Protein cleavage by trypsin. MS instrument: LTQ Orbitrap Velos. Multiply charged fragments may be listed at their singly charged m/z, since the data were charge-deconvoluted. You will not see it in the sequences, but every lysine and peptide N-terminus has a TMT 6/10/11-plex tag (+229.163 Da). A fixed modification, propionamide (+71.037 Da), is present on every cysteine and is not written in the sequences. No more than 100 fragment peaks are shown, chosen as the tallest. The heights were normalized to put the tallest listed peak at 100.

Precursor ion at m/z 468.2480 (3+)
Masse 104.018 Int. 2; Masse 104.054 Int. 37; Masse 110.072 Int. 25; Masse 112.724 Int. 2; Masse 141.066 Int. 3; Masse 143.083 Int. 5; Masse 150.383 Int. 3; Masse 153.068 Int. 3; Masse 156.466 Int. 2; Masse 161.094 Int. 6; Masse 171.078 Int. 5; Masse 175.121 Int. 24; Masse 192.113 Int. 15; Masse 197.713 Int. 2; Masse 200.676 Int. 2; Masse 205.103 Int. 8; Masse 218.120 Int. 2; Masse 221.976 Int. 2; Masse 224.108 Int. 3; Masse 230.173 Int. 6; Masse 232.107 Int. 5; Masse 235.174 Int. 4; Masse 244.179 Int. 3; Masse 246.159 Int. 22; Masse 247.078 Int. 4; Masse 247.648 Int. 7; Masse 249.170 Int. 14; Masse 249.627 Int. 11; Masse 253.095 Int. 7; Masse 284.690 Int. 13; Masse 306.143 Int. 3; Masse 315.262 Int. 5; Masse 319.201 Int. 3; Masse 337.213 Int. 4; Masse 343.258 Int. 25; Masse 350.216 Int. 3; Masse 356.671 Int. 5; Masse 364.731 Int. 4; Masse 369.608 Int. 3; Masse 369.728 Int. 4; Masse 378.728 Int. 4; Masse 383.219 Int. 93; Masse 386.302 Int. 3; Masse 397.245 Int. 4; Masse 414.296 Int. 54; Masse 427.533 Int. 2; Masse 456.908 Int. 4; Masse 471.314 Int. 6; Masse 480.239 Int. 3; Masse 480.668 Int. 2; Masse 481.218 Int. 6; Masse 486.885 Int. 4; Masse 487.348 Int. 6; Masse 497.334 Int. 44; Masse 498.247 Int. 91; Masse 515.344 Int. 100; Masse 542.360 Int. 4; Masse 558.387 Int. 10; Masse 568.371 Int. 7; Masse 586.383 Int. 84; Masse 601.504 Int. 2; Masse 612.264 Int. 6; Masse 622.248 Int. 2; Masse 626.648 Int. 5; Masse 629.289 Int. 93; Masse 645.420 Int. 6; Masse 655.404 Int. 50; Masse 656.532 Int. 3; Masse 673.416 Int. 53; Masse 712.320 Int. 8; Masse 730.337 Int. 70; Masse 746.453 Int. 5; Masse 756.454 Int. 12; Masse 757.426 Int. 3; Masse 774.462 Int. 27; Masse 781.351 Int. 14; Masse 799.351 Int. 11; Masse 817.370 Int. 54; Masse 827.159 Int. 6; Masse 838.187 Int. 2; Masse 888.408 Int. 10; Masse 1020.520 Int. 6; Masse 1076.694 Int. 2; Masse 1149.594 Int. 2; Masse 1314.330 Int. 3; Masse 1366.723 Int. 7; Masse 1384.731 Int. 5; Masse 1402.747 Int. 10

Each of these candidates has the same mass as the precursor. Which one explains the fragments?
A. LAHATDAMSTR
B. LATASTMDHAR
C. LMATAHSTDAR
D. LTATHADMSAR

Answer: B (LATASTMDHAR). Count of matched b and y ions: 4 for A, 16 for B, 3 for C and 5 for D.

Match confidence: 99%
Ion assignments: y1 at 175.121; y2 at 246.159; y3 at 383.219; y3(2+) at 192.113; y4 at 498.247; y4(2+) at 249.627; y5 at 629.289; y6 at 730.337; y7 at 817.370; y8 at 888.408; b1 at 343.258; b2 at 414.296; b3 at 515.344; b4 at 586.383; b5 at 673.416; b6 at 774.462; y4-H2O at 480.239; y4-NH3 at 481.218; y5-NH3 at 612.264; y5-H2O(2+) at 306.143; y6-H2O at 712.320; y6-H2O(2+) at 356.671; b3-H2O at 497.334; b4-H2O at 568.371; b5-H2O at 655.404; b6-H2O at 756.454; a1 at 315.262; a2 at 386.302; a3 at 487.348; a4 at 558.387; a5 at 645.420; precursor at 1402.747; MD internal at 247.078; DH internal at 253.095; imm. M at 104.054; imm. H at 110.072; whole tag at 230.173